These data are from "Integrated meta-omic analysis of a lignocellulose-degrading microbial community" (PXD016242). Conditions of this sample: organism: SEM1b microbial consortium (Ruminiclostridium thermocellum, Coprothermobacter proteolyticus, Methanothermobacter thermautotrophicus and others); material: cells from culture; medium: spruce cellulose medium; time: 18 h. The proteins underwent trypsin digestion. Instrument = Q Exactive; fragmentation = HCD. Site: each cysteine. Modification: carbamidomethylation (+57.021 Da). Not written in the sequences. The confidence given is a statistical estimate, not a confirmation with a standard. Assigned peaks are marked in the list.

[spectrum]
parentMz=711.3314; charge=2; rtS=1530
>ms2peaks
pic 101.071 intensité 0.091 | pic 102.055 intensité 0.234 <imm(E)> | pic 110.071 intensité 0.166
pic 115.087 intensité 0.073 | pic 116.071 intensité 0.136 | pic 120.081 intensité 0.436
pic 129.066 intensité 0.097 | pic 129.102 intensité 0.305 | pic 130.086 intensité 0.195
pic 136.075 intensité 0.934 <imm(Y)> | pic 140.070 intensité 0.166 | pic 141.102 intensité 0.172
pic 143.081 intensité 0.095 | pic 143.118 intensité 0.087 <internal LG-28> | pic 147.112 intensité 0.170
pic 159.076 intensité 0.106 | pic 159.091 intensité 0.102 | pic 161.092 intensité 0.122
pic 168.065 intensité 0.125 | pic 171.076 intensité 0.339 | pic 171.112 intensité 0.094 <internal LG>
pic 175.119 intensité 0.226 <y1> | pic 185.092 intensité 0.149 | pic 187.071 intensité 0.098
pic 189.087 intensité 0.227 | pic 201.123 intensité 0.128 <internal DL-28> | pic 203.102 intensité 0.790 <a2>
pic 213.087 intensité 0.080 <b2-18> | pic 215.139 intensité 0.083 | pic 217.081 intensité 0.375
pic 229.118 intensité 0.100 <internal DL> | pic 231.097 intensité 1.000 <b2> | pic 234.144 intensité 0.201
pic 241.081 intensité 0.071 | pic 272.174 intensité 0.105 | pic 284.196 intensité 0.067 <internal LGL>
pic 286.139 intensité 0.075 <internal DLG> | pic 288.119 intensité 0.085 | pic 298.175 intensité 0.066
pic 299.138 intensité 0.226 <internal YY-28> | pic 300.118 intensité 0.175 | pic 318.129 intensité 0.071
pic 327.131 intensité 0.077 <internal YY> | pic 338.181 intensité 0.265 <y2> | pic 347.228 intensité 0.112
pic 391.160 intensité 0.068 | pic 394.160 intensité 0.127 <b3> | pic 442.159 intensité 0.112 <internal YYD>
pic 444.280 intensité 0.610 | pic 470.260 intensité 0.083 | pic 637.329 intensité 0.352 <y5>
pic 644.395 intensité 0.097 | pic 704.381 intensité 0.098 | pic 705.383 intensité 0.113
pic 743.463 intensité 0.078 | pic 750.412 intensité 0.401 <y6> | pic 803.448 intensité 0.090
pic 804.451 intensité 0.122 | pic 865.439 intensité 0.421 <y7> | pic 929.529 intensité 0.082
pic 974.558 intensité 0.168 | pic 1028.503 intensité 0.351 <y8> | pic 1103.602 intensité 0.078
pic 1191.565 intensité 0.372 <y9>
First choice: TEYYDLGLEYR (firm)
Mods: none; Chemical formula: C65H92N14O22; Monoisotopic mass: 1420.6511 Da; Precursor error: -2.0 ppm; Cleavages seen: 7 of 10; Protein match: Isocitrate dehydrogenase [NADP] (icd, L7VQD5); Protein positions: 39-49; Organism: Thermoclostridium stercorarium; Residues the ladder does not order: T1-E2, G7-E9